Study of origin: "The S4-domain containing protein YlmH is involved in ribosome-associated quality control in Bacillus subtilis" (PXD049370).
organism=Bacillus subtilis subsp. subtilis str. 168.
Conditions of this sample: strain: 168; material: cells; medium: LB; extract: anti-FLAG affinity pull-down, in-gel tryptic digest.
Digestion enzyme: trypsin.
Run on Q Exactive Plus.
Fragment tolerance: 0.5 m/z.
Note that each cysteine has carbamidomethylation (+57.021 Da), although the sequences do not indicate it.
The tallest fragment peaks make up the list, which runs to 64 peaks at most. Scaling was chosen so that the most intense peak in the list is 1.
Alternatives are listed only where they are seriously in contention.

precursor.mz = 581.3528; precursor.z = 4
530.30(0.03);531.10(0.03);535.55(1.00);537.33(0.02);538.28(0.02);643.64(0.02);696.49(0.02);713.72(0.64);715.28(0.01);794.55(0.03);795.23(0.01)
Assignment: no reliable match
Measured neutral mass: 2321.382 Da